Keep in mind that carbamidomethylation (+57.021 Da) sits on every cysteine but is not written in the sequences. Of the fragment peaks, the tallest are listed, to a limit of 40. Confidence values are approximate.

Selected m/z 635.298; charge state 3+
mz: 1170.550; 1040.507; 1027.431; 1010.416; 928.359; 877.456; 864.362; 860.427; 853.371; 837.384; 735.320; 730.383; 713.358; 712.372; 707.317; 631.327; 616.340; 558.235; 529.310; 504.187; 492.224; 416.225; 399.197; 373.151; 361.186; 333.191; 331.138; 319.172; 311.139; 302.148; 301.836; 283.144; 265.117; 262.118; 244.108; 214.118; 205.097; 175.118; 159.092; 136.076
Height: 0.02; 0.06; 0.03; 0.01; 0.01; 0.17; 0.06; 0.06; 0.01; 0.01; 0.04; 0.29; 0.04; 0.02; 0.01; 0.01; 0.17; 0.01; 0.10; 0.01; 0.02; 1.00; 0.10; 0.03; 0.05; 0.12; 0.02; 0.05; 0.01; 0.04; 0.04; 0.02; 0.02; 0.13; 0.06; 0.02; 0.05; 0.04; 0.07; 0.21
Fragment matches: 136.076 = Y immonium, 159.092 = W immonium, 175.118 = y1, 205.097 = b2, 214.118 = internal-GGV, 244.108 = b3-H2O, 262.118 = b3, 283.144 = internal-YF-CO, 302.148 = y3-NH3, 311.139 = internal-YF, 319.172 = y3, 333.191 = a4, 361.186 = b4, 373.151 = internal-GWE, 399.197 = y4-NH3, 416.225 = y4, 492.224 = b5, 504.187 = internal-MGWE, 529.310 = y5, 616.340 = y6, 712.372 = y7-H2O, 713.358 = y7-NH3, 730.383 = y7, 735.320 = b7, 860.427 = y8-NH3, 864.362 = b8, 877.456 = y8, 1027.431 = b9, 1040.507 = y9
Plausible peptides:
  FGGVMGWEYFNSLPGSR (99%)
Share of listed intensity explained: 95% | Precursor neutral mass: 1902.872 Da | Order taken from the database: F1-G2, G6-W7, G15-S16

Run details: Source organism: Sordaria macrospora. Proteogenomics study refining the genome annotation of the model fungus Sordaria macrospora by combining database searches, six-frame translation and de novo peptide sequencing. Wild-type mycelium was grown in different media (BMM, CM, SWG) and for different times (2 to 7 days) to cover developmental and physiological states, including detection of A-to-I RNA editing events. Proteolysis: trypsin.